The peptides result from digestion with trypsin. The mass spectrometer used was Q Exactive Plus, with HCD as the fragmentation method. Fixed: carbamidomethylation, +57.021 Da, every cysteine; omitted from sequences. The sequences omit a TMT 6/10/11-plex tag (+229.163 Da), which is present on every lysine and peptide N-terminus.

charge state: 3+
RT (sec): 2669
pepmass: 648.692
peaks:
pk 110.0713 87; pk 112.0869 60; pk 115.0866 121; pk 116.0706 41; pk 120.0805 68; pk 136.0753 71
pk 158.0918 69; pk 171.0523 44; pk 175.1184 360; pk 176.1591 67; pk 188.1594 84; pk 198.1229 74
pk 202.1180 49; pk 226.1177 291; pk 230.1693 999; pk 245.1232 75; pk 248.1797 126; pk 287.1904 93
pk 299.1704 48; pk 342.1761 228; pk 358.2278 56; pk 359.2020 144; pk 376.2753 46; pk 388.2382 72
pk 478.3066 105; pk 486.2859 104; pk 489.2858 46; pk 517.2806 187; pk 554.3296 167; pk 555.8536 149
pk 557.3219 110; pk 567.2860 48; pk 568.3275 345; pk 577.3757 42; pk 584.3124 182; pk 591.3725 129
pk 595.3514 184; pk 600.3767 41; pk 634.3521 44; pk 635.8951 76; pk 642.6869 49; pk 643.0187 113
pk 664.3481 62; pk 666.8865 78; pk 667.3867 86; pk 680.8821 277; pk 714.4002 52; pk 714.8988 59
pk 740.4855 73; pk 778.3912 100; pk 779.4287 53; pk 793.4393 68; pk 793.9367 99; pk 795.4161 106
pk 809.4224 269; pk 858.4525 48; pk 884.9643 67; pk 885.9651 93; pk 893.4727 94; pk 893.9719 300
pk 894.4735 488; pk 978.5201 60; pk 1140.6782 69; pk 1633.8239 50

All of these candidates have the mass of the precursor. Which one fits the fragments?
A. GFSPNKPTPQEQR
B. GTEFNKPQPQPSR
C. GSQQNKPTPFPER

B
The b and y ion matches total 2 for A, 13 for B and 2 for C.

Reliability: 99%
Annotated peaks:
112.0869: imm R-NH3
120.0805: imm F
158.0918: y1-NH3
175.1184: y1
230.1693: cleaved tag
245.1232: y2-NH3
287.1904: b1
342.1761: y3-NH3
359.2020: y3
388.2382: b2
489.2858: a3
517.2806: b3
567.2860: y5-NH3
568.3275: b6++
584.3124: y5
642.6869: prec-H2O+++
643.0187: prec-NH3+++
664.3481: b4
680.8821: b8++
714.4002: y10++
714.8988: y10++ isotope
778.3912: b5
793.4393: b10++
793.9367: b10++ isotope
809.4224: y7